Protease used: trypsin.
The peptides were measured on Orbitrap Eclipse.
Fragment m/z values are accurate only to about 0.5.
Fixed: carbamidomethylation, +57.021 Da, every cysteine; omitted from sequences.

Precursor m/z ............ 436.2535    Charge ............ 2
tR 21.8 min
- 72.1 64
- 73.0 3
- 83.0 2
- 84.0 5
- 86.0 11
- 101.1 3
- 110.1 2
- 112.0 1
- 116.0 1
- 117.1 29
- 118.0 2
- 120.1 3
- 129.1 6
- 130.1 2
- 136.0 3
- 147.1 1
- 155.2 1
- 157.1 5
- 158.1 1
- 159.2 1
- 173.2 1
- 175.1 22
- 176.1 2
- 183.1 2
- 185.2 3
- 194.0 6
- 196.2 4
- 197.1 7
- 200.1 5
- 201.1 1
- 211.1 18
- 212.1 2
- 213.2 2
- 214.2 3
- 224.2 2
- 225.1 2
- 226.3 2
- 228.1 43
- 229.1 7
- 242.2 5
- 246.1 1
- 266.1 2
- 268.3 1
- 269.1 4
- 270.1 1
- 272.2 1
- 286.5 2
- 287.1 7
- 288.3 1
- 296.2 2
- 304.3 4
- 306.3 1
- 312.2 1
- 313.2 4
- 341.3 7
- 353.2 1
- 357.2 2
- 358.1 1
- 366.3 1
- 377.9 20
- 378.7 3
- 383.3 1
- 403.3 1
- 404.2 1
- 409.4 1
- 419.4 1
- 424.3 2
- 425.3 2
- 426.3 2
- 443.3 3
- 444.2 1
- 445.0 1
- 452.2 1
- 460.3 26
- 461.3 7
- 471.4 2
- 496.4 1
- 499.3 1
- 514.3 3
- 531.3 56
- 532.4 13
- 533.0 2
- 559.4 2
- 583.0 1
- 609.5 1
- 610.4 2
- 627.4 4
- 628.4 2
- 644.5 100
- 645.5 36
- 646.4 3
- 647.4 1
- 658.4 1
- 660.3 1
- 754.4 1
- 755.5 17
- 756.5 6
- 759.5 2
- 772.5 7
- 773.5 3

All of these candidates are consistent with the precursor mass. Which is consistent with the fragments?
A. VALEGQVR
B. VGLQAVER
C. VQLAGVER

Choice C (VQLAGVER). The number of matched b and y ions is 2 for A, 7 for B and 10 for C.

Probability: 99%
Fragment ions: 86.0: imm(L/I); 157.1: y1-18; 175.1: y1; 200.1: a2; 211.1: b2-17; 228.1: b2; 287.1: y2-17; 304.3: y2; 313.2: a3; 341.3: b3; 377.9: y7-18^2; 443.3: y4-17; 460.3: y4; 461.3: y4 isotope; 514.3: y5-17; 531.3: y5; 532.4: y5 isotope; 627.4: y6-17; 628.4: y6-17 isotope; 644.5: y6; 645.5: y6 isotope; 755.5: y7-17; 756.5: y7-17 isotope; 772.5: y7; 773.5: y7 isotope